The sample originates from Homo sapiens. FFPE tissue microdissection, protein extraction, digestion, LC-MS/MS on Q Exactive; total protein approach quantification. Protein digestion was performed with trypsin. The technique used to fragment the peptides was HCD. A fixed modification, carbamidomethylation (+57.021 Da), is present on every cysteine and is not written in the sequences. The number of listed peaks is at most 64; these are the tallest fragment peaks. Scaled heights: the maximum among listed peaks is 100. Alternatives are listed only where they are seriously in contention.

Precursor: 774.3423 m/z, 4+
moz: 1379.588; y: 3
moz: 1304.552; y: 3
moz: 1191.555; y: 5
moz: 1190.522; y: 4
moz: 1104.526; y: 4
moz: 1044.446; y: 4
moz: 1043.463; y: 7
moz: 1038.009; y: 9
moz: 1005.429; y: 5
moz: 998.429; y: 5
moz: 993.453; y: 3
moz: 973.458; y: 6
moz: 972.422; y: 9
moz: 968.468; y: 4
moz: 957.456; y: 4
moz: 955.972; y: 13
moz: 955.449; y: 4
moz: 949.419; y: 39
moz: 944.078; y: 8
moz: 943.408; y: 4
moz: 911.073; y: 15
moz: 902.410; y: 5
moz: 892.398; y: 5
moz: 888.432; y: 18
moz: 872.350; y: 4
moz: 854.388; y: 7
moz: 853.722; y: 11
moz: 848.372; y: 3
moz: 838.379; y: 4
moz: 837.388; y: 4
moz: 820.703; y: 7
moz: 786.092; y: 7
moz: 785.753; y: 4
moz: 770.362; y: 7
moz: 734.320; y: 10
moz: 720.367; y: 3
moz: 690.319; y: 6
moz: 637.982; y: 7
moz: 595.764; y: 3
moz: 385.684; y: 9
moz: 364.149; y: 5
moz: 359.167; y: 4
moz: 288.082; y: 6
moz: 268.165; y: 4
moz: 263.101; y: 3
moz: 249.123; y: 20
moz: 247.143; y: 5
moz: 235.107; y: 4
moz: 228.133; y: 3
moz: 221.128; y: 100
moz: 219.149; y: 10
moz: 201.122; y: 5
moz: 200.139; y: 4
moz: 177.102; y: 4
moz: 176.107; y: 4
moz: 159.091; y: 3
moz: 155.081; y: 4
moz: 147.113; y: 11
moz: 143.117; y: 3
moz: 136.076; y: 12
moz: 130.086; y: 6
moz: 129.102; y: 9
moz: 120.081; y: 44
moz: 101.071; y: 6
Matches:
1) TFDGDVFRFPGLCDYNFASDCRGSYK | 99%
Molecular formula: C137H192N36O43S2
Calculated mass: 3093.3385 Da
Precursor error: +0.5 ppm
Matched intensity: 67%
Bonds covered: 13 of 25
Source protein: Mucin-2 (MUC2, Q02817)
Location: 47-72
Species: Homo sapiens
Neutral mass: 3093.340 Da
Residues whose order the peaks leave open: G4-D5, F7-F9, P10-D14, S19-D20, C21-Y25
Fragment assignments:
| m/z | ion |
|---|---|
| 120.081 | immonium F |
| 129.102 | y1-H2O |
| 130.086 | y1-NH3 |
| 136.076 | immonium Y |
| 147.113 | y1 |
| 155.081 | internal PG |
| 219.149 | internal VF-CO |
| 221.128 | a2 |
| 235.107 | internal FD-CO |
| 247.143 | internal VF |
| 249.123 | b2 |
| 263.101 | internal FD |
| 268.165 | internal PGL |
| 288.082 | internal DGD |
| 364.149 | b3 |
| 385.684 | y6++ |
| 595.764 | y10++ |
| 734.320 | y12++ |
| 770.362 | y6 |
| 820.703 | y20+++ |
| 853.722 | y21+++ |
| 911.073 | y23+++ |
| 949.419 | y24+++ |
| 972.422 | y8 |
| 998.429 | y25+++ |
| 1005.429 | y17++ |
| 1043.463 | y9 |
| 1190.522 | y10 |
| 1304.552 | y11 |